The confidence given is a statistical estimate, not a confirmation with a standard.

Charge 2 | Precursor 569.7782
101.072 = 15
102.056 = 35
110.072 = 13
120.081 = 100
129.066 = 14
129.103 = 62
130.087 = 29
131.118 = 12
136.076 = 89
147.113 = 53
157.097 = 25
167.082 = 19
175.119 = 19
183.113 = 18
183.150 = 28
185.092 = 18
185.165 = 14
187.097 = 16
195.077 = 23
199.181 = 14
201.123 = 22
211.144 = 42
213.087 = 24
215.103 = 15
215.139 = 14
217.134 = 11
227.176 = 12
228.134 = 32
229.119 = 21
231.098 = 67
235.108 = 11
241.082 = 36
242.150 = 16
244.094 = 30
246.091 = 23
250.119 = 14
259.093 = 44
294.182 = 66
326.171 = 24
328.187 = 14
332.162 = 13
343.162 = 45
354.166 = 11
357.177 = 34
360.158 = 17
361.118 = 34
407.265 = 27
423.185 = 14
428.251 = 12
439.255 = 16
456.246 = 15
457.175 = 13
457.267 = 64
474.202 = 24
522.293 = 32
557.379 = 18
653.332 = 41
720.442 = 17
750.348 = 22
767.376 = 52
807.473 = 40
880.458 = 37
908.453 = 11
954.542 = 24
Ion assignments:
- 147.113: y(1) +K
- 294.182: y(2) +F
- 407.265: y(3) +L
- 522.293: y(4) +D
- 653.332: y(5) +M
- 767.376: y(6) +N
- 880.458: y(7) +L
- 259.093: b(2) +EE
- 129.103: y(1)-18
- 130.087: y(1)-17
- 750.348: y(6)-17
- 241.082: b(2)-18
- 354.166: b(3)-18
- 102.056: a(1)
- 231.098: a(2)
- 357.177: internal ELN
- 360.158: internal MDL
- 361.118: internal NMD
- 474.202: internal LNMD
- 120.081: F immonium
Best hit: EELNMDLFK
How sure: 99%
Matched intensity: 46%; Bond coverage: 7 of 8; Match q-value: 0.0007; Source protein: Endoplasmic reticulum chaperone BIP (LOC116298213, A0A6P8IAZ2); Residues: 335-343; Observed mass: 1137.542 Da; Peptide ends: one end was not made by the enzyme

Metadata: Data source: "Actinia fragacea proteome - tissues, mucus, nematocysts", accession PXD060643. Organism: Actinia fragacea. Sample conditions: extract: SDT buffer protein extract, trypsin digest. Digestion protease: trypsin. Setup: Q Exactive HF, HCD.